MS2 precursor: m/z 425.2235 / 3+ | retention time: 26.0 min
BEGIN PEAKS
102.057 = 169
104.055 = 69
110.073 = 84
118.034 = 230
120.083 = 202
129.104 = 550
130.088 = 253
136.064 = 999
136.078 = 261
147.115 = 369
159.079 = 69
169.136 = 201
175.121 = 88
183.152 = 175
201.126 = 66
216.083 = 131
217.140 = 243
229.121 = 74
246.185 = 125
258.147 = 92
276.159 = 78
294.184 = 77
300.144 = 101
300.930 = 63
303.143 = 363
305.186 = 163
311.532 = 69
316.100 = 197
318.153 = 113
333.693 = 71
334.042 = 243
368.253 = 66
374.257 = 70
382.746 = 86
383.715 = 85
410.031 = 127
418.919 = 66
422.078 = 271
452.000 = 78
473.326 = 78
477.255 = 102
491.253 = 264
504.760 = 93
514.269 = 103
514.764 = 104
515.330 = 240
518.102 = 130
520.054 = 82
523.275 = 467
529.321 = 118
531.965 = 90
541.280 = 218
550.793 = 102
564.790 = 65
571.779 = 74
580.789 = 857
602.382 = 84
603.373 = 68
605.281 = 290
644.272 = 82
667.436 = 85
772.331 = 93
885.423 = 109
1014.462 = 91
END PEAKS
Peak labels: 147.12 is y1 +K, 276.16 is y2 +E, 523.28 is y8++, 580.79 is y9++ +D, 229.12 is b2 +ID, 885.42 is b7, 129.10 is y1-H2O, 130.09 is y1-NH3, 258.15 is y2-H2O, 514.27 is y8-H2O++, 514.76 is y8-NH3++, 571.78 is y9-H2O++, 201.13 is a2, 102.06 is immonium E
Assignment: IDQREDQLEK (almost certain)
Calculated mass: 1272.6310 Da
Cleavages seen: 5 of 9
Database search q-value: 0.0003
Source protein: Peptidoglycan DD-metalloendopeptidase family protein (RAK27_03145, A0AAW9JQR9)
Precursor neutral mass: 1272.649 Da

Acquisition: Experimental condition: material: bacterial cells; medium: meat simulation medium; time: exponential growth phase. Peptides were generated by digestion with trypsin. The instrument was Q Exactive HF-X, and the fragmentation method was HCD.